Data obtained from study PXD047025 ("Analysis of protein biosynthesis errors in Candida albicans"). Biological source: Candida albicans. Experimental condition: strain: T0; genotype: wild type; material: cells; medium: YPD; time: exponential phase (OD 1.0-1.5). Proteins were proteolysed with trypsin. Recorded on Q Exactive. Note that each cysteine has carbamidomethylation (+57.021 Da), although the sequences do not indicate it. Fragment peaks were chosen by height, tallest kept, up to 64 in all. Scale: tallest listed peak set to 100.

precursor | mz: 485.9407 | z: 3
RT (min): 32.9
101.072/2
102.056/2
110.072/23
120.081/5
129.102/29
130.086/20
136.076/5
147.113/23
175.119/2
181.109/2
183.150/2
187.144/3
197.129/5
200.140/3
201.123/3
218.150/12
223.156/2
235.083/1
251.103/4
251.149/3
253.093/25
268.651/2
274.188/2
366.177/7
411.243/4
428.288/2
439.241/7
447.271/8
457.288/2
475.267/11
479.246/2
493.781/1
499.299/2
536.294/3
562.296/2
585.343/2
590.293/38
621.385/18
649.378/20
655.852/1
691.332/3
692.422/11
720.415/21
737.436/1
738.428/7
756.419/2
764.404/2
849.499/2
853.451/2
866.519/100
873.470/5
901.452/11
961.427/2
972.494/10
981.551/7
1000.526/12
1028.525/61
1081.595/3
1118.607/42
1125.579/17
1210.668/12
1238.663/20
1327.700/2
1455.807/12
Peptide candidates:
#1 [Gln->pyro-Glu]-QIIHDPGRGAPLAK, high
Elemental formula: C65H106N20O18
Matched intensity: 76%
Species: Candida albicans
Annotation: 101.072 [immonium Q]; 110.072 [immonium H]; 129.102 [y1-H2O]; 130.086 [y1-NH3]; 147.113 [y1]; 197.129 [a2]; 200.140 [y2-H2O]; 201.123 [y2-NH3]; 218.150 [y2]; 223.156 [internal IH-CO]; 251.149 [internal IH]; 253.093 [internal HD]; 366.177 [internal IHD]; 428.288 [y4]; 439.241 [internal PGRGA]; 447.271 [a4]; 475.267 [b4]; 479.246 [b9++]; 536.294 [internal PGRGAP]; 562.296 [a5]; 590.293 [b5]; 849.499 [y9-NH3]; 866.519 [y9]; 981.551 [y10]; 1000.526 [a10]; 1028.525 [b10]; 1118.607 [y11]; 1125.579 [b11]; 1210.668 [a12]; 1238.663 [b12]; 1455.807 [p]